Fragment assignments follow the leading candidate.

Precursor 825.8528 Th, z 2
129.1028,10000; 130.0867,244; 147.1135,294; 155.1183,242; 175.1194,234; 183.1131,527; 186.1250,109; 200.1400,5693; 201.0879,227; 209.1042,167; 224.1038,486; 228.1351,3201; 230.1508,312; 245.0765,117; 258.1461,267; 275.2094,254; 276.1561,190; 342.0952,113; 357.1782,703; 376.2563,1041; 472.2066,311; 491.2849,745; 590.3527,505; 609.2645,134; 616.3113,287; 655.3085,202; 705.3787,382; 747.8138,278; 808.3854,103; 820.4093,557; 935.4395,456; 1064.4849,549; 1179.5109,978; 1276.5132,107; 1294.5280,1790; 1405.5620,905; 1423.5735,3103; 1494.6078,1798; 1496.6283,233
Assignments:
- a1, 129.1028
- y1-NH3, 130.0867
- y1, 147.1135
- a2, 200.1400
- int AE, 201.0879
- b2, 228.1351
- int TK, 230.1508
- int ED, 245.0765
- y2, 275.2094
- b3, 357.1782
- y3, 376.2563
- b4, 472.2066
- y4, 491.2849
- y5, 590.3527
- y6, 705.3787
- y13 2+, 747.8138
- y7, 820.4093
- y8, 935.4395
- y9, 1064.4849
- y10, 1179.5109
- y11-H2O, 1276.5132
- y11, 1294.5280
- y12-H2O, 1405.5620
- y12, 1423.5735
- y13, 1494.6078
Call: [Carbamidomethyl]-VAEDDEDDDVDTKK (70%)
Neutral mass: 1649.691 Da

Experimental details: Species: Mus musculus. Recorded for this sample: strain: NOD; material: pancreatic islets. The digesting enzyme was trypsin. The instrument was timsTOF. Fragment peaks have been charge-reduced to 1+ wherever their charge could be determined.